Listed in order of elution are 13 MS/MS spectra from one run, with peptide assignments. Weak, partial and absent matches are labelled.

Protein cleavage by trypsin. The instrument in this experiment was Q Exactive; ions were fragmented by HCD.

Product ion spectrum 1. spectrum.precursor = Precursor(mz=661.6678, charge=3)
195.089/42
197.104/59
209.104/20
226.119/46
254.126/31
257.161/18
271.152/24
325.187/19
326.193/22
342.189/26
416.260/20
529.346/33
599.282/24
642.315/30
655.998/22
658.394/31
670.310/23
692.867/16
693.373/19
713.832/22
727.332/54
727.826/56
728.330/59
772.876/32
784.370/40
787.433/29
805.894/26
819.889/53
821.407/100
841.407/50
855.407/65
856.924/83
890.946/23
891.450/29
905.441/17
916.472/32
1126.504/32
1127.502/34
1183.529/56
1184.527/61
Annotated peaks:
ion	m/z
int(AGP)	226.12
b2-NH3	254.13
y2-NH3	257.16
b2	271.15
b3	342.19
y4	416.26
y5	529.35
int(PSREE)	599.28
a6	642.32
precursor-NH3^3	656.00
y6	658.39
b6	670.31
y13^2	692.87
y13^2 isotope	693.37
b7	727.33
b13^2	727.83
b13^2 isotope	728.33
y14^2	772.88
b14^2	784.37
y7	787.43
b15^2	819.89
y15^2	821.41
b16^2	855.41
y16^2	856.92
y8	916.47
Best hit: (cam)-GRAPC(cam)AGPSREEELAAVR
Reliability: favoured

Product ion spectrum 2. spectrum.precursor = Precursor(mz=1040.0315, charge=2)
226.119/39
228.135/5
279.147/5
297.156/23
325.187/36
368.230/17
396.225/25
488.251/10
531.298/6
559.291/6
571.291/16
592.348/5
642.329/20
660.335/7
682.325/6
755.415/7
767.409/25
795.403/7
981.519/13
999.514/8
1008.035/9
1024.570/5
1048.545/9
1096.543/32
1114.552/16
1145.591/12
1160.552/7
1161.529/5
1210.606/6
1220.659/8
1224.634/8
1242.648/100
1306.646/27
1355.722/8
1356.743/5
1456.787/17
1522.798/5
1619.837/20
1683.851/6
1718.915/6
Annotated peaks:
ion	m/z
b3-H2O	279.15
b3	297.16
int(PQV)	325.19
a4	368.23
b4	396.23
int(PQVY)	488.25
b5	559.29
b6-H2O	642.33
b6	660.34
b7-H2O	755.42
precursor-CH4SO^2	1008.04
y9-CH4SO	1048.55
y10-CH4SO	1145.59
y11-CH4SO	1242.65
y11	1306.65
y13-CH4SO	1456.79
y14-CH4SO	1619.84
y14	1683.85
y15-CH4SO	1718.92
Best hit: APQVYTIPPPKEQM(ox)AKDK, carrying a sodium ion in place of a proton (+21.982 Da) at an undetermined site
Reliability: outside chance
Could also be: APQVYTIP(ox)PPKEQMAKDK with a sodium ion in place of a proton (+21.982 Da); the site is not settled (outside chance); APQVYTIPP(ox)PKEQMAKDK and a sodium ion in place of a proton (+21.982 Da), position not fixed by the fragments (outside chance)

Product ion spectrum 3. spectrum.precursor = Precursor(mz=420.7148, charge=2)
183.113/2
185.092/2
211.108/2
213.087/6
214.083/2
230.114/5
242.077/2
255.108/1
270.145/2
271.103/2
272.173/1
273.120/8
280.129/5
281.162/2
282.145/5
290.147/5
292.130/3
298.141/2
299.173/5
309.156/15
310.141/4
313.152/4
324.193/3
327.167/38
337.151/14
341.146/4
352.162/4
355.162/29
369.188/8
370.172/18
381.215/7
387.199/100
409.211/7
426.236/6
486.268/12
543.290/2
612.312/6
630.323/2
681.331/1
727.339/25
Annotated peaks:
ion	m/z
a2	183.11
int(PD-CO)	185.09
b2	211.11
int(PD)	213.09
int(D(-h2o)SG)	242.08
a3	270.15
y2-NH3	273.12
b3-H2O	280.13
y2	290.15
b3	298.14
a4	327.17
b4-H2O	337.15
int(D(-h2o)SGV)	341.15
b4	355.16
y3-H2O	369.19
y3-NH3	370.17
y3	387.20
y4	486.27
y5	543.29
y6-H2O	612.31
y6	630.32
y7	727.34
Best hit: LD(-h2o)SGVPDR
Reliability: probable
Precursor error: +1.6 ppm; Backbone bonds with an ion: 6 of 7

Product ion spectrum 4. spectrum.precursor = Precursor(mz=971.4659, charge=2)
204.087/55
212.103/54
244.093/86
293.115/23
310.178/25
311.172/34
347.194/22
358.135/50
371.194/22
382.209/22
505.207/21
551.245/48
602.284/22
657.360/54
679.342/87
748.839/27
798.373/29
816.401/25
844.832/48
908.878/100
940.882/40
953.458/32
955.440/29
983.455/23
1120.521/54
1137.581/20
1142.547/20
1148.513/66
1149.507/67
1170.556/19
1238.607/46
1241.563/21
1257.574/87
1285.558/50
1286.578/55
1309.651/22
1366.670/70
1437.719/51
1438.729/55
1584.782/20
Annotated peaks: none
Best hit: not identified

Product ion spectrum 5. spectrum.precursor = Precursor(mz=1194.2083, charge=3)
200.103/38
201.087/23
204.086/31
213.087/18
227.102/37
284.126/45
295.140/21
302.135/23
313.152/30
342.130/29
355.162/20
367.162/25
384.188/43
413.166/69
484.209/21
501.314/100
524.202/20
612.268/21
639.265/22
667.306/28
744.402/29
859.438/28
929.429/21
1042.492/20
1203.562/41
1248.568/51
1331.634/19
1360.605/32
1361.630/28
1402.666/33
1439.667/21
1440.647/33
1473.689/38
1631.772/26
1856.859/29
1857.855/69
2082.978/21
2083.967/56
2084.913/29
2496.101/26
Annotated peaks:
ion	m/z
b2	200.10
int(EA)	201.09
int(EP)	227.10
int(PAD)	284.13
int(PSQ-H2O)	295.14
int(TEA)	302.14
int(PSQ)	313.15
int(DEP)	342.13
int(APAD)	355.16
int(APSQ)	384.19
b4-NH3	413.17
y4	501.31
b6-H2O	612.27
int(PADEPE)	639.27
y6	744.40
y7	859.44
y17^2	929.43
y19^2	1042.49
y10	1203.56
y23^2	1248.57
y11	1331.63
y12	1402.67
y13	1473.69
y15	1631.77
y17	1857.86
y19	2083.97
y23	2496.10
Best hit: AQETEAAPSQAPADEPEPESAAAQSQEN(deam)QDTRPK isolated at M+1
Reliability: favoured
Could also be: AQETEAAPSQ(deam)APADEPEPESAAAQSQEN(deam)QDTRPK (outside chance)
Taxon: Homo sapiens

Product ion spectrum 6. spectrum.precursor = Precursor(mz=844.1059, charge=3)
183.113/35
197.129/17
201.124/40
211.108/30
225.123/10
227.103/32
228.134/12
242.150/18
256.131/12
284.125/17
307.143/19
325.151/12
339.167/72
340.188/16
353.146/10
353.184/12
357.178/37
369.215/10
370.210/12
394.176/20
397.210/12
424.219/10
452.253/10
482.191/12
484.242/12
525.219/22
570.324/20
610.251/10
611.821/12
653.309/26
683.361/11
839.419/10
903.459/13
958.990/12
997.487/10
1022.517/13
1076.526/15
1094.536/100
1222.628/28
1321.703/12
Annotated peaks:
ion	m/z
a2	201.12
b2-H2O	211.11
int(PE)	227.10
int(VQ)	228.13
int(QL)	242.15
int(GPE)	284.13
y2	307.14
b3-H2O	339.17
int(PEL)	340.19
b3	357.18
int(QLQ)	370.21
y3	394.18
int(GPEL)	397.21
b4-H2O	452.25
y4	525.22
int(P(ox)GASVK(me))	570.32
y11^2	611.82
y19-NH3^2	1022.52
y10-H2O	1076.53
y10	1094.54
y11	1222.63
y12	1321.70
Best hit: EVQLQQSGPELVKP(ox)GASVK(me)MSC(cam)K
Reliability: outside chance
Could also be: EVQLQQSGPELVKPGASVK(me)M(ox)SC(cam)K (outside chance)

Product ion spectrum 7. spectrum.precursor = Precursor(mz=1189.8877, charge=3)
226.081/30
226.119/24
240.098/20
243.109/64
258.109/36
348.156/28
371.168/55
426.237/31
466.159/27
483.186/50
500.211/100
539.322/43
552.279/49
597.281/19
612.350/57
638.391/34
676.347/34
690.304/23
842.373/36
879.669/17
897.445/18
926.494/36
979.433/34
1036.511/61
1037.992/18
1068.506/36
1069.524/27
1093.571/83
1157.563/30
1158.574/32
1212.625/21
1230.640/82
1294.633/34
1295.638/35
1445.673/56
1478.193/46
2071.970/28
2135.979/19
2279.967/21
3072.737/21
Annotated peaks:
ion	m/z
b2-NH3	226.08
b2	243.11
int(PSY)	348.16
b3	371.17
b4-NH3	483.19
b4	500.21
y6-CH4SO	612.35
y6	676.35
y19-CH4SO^2	1036.51
y19^2	1068.51
y10-CH4SO	1093.57
y10	1157.56
y10 isotope	1158.57
y11-CH4SO	1230.64
y11	1294.63
y11 isotope	1295.64
y19	2135.98
Best hit: NQQEIPSYLNDEPPEGSMKDHPQQQPGM(ox)LSR isolated at M+1
Reliability: uncertain
Could also be: NQQEIPSYLNDEPPEGSMKDHPQQQP(ox)GMLSR isolated at M+1 (outside chance)

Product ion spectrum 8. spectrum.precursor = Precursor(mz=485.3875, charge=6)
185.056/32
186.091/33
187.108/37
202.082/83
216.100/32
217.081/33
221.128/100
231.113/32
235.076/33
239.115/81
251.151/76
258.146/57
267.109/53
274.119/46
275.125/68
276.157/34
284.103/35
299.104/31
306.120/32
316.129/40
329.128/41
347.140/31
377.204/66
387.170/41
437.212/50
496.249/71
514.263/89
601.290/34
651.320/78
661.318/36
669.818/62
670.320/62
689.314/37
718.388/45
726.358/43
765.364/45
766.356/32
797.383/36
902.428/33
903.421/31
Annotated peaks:
ion	m/z
b2-NH3	185.06
int(SV)	187.11
b2	202.08
int(N(deam)T)	217.08
int(HT)	239.12
int(LH)	251.15
y2-H2O	258.15
int(HE)	267.11
int(HH)	275.13
y2	276.16
int(WE)	316.13
int(C(cam)SV-H2O)	329.13
int(C(cam)SV)	347.14
y3	377.20
int(WEA)	387.17
int(LHEG)	437.21
y4-H2O	496.25
y4	514.26
y10^2	601.29
y5	651.32
y11-NH3^2	661.32
y11^2	669.82
y11^2 isotope	670.32
y12^2	726.36
y6	765.36
y21^3	797.38
y7	902.43
Best hit: SNWEAGN(deam)TFTC(cam)SVLHEGLHNHHTEK isolated at M+1
Reliability: favoured

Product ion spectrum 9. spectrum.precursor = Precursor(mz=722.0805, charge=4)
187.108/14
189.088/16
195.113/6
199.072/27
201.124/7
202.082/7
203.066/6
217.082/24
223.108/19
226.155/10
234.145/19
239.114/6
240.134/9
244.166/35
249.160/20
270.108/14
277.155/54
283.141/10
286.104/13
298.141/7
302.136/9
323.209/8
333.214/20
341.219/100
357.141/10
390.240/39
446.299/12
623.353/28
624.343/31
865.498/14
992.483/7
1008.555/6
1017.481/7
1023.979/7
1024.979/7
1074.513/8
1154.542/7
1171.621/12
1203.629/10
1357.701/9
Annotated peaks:
ion	m/z
y2-H2O	226.16
y2	244.17
b3-H2O	270.11
int(PGQ)	283.14
int(SVD)	302.14
y3-H2O	323.21
y3	341.22
b4-H2O	357.14
y6	623.35
y9	1008.56
y17^2	1023.98
y10	1171.62
y11	1357.70
Best hit: ASESVDSYGNSFM(ox)HWYQ(deam)QKPGQPPK
Reliability: uncertain
Could also be: ASESVDSYGNSFM(ox)HWYQQ(deam)KPGQPPK (outside chance); ASESVDSYGNSFM(ox)HWYQQKPGQ(deam)PPK (outside chance)

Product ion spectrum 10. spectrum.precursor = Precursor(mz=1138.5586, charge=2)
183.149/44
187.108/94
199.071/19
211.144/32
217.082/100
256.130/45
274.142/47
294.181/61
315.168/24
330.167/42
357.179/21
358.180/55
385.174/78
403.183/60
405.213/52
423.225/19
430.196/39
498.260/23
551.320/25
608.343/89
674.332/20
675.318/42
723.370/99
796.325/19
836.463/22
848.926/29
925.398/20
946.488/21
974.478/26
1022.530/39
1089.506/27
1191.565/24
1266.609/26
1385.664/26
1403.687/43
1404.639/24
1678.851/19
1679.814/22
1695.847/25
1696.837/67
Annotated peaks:
ion	m/z
int(LP-CO)	183.15
b2	187.11
int(SE-H2O)	199.07
int(LP)	211.14
int(SE)	217.08
b3-H2O	256.13
b3	274.14
y2	294.18
int(GKE)	315.17
int(SEL)	330.17
int(PIM(ox))	358.18
b4-H2O	385.17
b4	403.18
y3-H2O	405.21
y3	423.23
int(N(deam)GKE)	430.20
b5-H2O	498.26
y4	551.32
y5	608.34
y6	723.37
y7	836.46
y8	1022.53
y10	1266.61
y11-H2O	1385.66
y14-CH4SO	1696.84
Best hit: SVSELPIM(ox)HQ(deam)DWLN(deam)GKEFK
Reliability: favoured
Could also be: SVSELPIM(ox)HQDWLN(deam)GKEFK isolated at M+1 (outside chance)

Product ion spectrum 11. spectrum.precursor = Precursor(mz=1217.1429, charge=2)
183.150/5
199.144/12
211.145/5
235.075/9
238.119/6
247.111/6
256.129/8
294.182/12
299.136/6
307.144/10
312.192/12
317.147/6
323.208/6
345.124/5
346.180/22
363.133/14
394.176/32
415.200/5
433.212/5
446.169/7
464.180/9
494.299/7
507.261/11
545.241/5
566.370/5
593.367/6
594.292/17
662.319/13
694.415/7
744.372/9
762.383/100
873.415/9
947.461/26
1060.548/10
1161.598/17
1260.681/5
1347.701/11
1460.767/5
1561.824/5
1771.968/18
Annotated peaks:
ion	m/z
int(PL-CO)	183.15
int(PL)	211.15
int(PAS-H2O)	238.12
int(PAS)	256.13
int(PLT-H2O)	294.18
y2	307.14
int(PLT)	312.19
y3	394.18
y4	507.26
y5	594.29
y7-H2O	744.37
y7	762.38
y8-NH3	873.42
y9	947.46
y10	1060.55
y11	1161.60
y13	1347.70
y14	1460.77
y15	1561.82
y17	1771.97
Best hit: IVMTQ(deam)SPLTLSVTIGQPASISC(cam)K isolated at M+1
Reliability: favoured
Could also be: IVMTQSPLTLSVTIGQPASISC(cam)K isolated at M+2 (outside chance)

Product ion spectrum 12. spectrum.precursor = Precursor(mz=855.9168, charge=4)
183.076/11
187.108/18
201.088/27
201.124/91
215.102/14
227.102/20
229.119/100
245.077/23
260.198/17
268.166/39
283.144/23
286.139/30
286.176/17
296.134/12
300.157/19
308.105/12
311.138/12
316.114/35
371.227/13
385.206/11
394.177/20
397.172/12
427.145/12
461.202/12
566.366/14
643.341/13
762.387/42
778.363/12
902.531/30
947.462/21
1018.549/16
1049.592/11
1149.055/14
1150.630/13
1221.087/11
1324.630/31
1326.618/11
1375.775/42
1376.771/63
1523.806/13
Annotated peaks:
ion	m/z
a2	201.12
b2	229.12
y2	260.20
int(DLG)	286.14
int(ASH)	296.13
b3	300.16
int(AED)	316.11
y3-H2O	371.23
int(DLGV)	385.21
y9	902.53
y10	1049.59
y11	1150.63
Best hit: VEAEDLGVYYC(cam)FQASHFPRTFGGGTKLEIK isolated at M+1
Reliability: outside chance
Could also be: VEAEDLGVYYC(cam)FQ(deam)ASHFPRTFGGGTKLEIK (outside chance)

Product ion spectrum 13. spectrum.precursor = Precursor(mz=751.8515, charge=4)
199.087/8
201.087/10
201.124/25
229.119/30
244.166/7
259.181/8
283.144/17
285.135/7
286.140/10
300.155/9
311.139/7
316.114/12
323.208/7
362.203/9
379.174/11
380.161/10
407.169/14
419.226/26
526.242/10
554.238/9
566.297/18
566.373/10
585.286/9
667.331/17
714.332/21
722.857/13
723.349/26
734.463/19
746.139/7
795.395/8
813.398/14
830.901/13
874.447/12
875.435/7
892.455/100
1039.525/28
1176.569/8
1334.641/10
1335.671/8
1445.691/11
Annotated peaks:
ion	m/z
int(EA)	201.09
a2	201.12
b2	229.12
int(HF)	285.14
int(D(cam)L)	286.14
b3	300.16
y4	362.20
y5	419.23
y6	566.30
y7	667.33
b6	714.33
y14-H2O^2	722.86
y14-NH3^2	723.35
y8	795.40
y9-H2O	874.45
y9-NH3	875.44
y9	892.46
y10	1039.53
y11	1176.57
y13	1334.64
y14-NH3	1445.69
Best hit: VEAED(cam)LGVYYC(cam)WQGTHFPQTFGGGTK
Reliability: outside chance
Could also be: VEAE(cam)DLGVYYC(cam)WQGTHFPQTFGGGTK (outside chance); (cam)-VEAEDLGVYYC(cam)WQGTHFPQTFGGGTK (outside chance); VEAEDLGVYYC(cam)WQGTH(cam)FPQTFGGGTK (outside chance)